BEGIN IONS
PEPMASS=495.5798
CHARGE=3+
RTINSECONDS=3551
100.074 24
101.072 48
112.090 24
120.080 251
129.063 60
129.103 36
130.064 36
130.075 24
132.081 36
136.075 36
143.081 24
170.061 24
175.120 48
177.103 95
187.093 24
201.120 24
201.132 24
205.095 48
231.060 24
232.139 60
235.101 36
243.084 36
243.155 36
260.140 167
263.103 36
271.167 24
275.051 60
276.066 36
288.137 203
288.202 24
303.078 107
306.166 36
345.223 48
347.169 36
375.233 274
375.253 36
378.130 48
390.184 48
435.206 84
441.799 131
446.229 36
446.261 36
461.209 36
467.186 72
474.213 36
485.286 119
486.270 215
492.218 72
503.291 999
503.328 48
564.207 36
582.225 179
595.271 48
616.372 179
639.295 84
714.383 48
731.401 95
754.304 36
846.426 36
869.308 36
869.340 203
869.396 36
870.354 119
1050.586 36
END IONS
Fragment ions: immonium F = 120.080 | y1 = 175.120 | internal FG-28 = 177.103 | internal SI = 201.120 | internal FG = 205.095 | internal DD = 231.060 | a2 = 260.140 | internal FD = 263.103 | b2 = 288.137 | y2 = 288.202 | y3 = 375.233 | internal FDD = 378.130 | b3 = 435.206 | b4-18 = 474.213 | y4-18 = 485.286 | y4-17 = 486.270 | b4 = 492.218 | y4 = 503.291 | y5 = 616.372 | b5 = 639.295 | y6-17 = 714.383 | y6 = 731.401 | y7 = 846.426 | b7 = 869.340
Best hit: TWFGFDDIQSIR, 0.99
Modifications: none
Elemental formula: C69H97N17O20
Monoisotopic mass: 1483.7096 Da
Error: +5.4 ppm
Intensity explained: 64%
Bonds covered: 10 of 11
Neutral mass: 1483.718 Da
Order not shown by the fragments: T1-W2

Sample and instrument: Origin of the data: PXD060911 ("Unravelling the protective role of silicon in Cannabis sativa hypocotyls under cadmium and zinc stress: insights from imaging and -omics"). Material from Cannabis sativa was analysed. Sample details: material: hypocotyl; treatment: cadmium + silicon. Peptides were produced with trypsin as the protease. Mass spectrometer: TripleTOF 6600. Fragmentation method: CID.